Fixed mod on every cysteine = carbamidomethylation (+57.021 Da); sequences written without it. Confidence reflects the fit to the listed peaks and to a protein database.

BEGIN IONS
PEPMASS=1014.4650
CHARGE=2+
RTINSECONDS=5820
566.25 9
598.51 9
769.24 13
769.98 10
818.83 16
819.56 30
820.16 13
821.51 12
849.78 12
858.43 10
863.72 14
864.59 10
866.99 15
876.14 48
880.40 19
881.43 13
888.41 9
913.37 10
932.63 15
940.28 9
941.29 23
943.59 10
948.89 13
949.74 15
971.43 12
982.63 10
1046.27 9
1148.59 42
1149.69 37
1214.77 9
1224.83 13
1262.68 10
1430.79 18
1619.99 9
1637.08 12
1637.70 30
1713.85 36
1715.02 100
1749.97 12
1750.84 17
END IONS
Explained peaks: 1148.59 y10 | 1262.68 y11 | 1430.79 y13 | 1713.85 y16 | 598.51 b6 | 880.40 b9 | 1749.97 b17 | 881.43 b9 isotope | 1149.69 y10 isotope
First choice: NTVPADPANPDSTEQVLME
Chance of being right: 90%
PTMs: none; Formula: C84H134N22O34S; Matched intensity: 27%; Cleavages seen: 5 of 18; From protein: Acetyl-CoA carboxylase (cut6, P78820); Organism: Schizosaccharomyces pombe; Neutral mass: 2026.915 Da; Order taken from the database: N1-V3, P4-D6, P7-A8, P10-L17, M18-E19

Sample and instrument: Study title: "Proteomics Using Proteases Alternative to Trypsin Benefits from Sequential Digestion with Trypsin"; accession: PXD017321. Species: Schizosaccharomyces pombe OY26. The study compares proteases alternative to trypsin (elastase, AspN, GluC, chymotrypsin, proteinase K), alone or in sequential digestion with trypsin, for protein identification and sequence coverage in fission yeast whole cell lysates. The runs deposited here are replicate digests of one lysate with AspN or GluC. Experimental condition: strain: oy26; material: whole cell lysate; extract: in-gel digest with GluC. The enzyme used for digestion was Glu-C. Fragmentation was carried out by CID, with LTQ Orbitrap Elite as the instrument. Expect fragment mass errors of up to 0.5 m/z.